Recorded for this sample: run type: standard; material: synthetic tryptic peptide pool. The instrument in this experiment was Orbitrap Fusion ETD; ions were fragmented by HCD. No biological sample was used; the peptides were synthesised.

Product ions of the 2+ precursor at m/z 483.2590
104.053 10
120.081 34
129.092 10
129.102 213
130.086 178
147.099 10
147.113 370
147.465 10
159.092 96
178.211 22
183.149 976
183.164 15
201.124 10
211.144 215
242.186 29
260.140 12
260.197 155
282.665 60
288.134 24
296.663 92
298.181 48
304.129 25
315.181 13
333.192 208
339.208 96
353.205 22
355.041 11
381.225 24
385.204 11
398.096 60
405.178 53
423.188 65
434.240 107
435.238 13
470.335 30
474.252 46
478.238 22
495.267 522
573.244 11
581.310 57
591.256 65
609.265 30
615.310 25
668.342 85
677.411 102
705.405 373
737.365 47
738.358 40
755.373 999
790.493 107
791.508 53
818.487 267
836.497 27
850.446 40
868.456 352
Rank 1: PISSFTWK
Assignment confidence: almost certain, 99%
Other candidates: none
Mods: none
Molecular formula: C47H68N10O12
Mass error: +1.7 ppm
Share of listed intensity explained: 63%
Bond coverage: 7 of 7
Precursor neutral mass: 964.503 Da
Residues the ladder does not order: none
Fragment assignments: y1 = 147.113; y2 = 333.192; y3 = 434.240; y4 = 581.310; y5 = 668.342; y6 = 755.373; y7 = 868.456; b2 = 211.144; y1-H2O = 129.102; y1-NH3 = 130.086; y2-H2O = 315.181; y6-H2O = 737.365; y7-H2O = 850.446; b6-H2O = 615.310; a2 = 183.149; p-H2O++ = 474.252; int. IS = 201.124; int. TW-CO = 260.140; int. TW = 288.134; int. SSFT = 423.188; imm(F) = 120.081; imm(W) = 159.092